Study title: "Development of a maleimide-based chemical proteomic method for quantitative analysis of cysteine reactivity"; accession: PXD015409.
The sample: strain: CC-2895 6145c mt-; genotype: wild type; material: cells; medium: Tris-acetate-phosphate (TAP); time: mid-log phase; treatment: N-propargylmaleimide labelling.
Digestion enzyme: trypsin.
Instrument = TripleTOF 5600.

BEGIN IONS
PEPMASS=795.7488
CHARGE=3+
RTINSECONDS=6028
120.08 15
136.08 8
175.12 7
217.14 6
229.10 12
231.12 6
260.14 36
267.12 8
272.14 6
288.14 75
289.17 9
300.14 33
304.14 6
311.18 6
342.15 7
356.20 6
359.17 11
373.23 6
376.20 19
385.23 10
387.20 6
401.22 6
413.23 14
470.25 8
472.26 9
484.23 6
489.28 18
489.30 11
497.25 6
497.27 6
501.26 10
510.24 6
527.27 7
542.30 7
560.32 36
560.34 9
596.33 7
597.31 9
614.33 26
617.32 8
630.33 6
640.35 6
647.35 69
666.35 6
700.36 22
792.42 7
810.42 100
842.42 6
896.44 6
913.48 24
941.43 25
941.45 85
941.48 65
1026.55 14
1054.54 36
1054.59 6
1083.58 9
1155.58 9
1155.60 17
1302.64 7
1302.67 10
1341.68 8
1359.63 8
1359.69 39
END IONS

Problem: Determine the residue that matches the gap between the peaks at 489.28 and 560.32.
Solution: The gap comes to 71.04. The residue that fits is alanine (A), residue mass 71.04.

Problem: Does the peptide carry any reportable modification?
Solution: None.

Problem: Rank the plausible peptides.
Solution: TWVNLPMAIGFTIMYSALSNR
Confidence: confident, 99%

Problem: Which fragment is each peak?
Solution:
y7	810.42
y8	941.45
b2	288.14
y6	647.35
y12	1359.69
a2	260.14
y9	1054.54
y5	560.32
b5	614.33
b8	913.48
y3	376.20
y4	489.28
imm. F	120.08
b9	1026.55
y3-NH3	359.17
b4	501.26
y2	289.17
y4-NH3	472.26
b5-NH3	597.31
b10	1083.58
y10	1155.58
y12-H2O	1341.68
internal PMAIGF	617.32
b5-H2O	596.33
y11	1302.64
y5-H2O	542.30
y1	175.12
y2-NH3	272.14
b8-NH3	896.44
y6-NH3	630.33
b3	387.20
b7	842.42

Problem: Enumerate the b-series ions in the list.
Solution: b2, b3, b4, b5, b7, b8, b9 and b10.

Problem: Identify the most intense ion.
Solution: The peak at m/z 810.42 is the ion y7, which here means the last 7 residues (YSALSNR), charge 1+.

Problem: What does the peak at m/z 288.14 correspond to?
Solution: The ion at m/z 288.14 is b2, corresponding to the first 2 residues (TW), charge 1+.

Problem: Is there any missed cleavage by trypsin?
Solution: The peptide contains none.